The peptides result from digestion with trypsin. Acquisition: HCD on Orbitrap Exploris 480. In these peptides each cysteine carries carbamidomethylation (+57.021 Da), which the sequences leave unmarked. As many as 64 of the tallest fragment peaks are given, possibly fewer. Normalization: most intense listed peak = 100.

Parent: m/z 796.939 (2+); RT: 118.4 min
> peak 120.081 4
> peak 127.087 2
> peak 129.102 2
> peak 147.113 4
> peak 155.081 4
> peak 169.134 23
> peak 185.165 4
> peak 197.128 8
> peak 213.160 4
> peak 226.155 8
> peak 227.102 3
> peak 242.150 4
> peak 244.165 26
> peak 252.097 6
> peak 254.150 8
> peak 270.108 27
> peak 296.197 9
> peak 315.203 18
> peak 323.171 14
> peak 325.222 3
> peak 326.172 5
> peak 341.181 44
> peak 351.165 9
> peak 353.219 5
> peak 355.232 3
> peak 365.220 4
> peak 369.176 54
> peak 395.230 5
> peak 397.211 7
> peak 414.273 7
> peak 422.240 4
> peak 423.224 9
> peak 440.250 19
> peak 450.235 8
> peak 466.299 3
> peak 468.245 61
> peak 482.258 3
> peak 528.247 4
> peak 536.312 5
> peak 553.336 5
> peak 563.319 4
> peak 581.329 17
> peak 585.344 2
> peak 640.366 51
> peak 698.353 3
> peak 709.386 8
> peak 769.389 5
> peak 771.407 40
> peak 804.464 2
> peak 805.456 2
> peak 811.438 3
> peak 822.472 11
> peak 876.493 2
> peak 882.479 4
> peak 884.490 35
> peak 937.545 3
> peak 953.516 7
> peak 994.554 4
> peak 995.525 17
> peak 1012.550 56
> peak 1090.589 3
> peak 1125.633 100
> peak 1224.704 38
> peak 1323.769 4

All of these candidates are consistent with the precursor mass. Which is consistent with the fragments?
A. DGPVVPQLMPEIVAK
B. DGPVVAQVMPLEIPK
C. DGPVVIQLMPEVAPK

C. The number of matched b and y ions is 8 for A, 9 for B and 19 for C.

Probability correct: 99%
Ions assigned: internal GP-CO at 127.09; y1-H2O at 129.10; y1 at 147.11; internal GP at 155.08; internal PV-CO at 169.13; internal VI-CO at 185.17; internal PV at 197.13; internal VI at 213.16; y2-H2O at 226.16; internal PE at 227.10; internal IQ at 242.15; y2 at 244.17; b3-H2O at 252.10; internal GPV at 254.15; b3 at 270.11; internal PVV at 296.20; y3 at 315.20; internal PEV at 326.17; a4 at 341.18; b4-H2O at 351.17; internal GPVV at 353.22; internal IQL at 355.23; b4 at 369.18; internal PEVA at 397.21; y4 at 414.27; a5 at 440.25; b5-H2O at 450.24; b5 at 468.25; a6 at 553.34; y10^2 at 563.32; b6 at 581.33; y6 at 640.37; b7 at 709.39; y7 at 771.41; b8-H2O at 804.46; b8 at 822.47; y8 at 884.49; b9 at 953.52; y9-NH3 at 995.53; y9 at 1012.55; y10 at 1125.63; y11 at 1224.70; y12 at 1323.77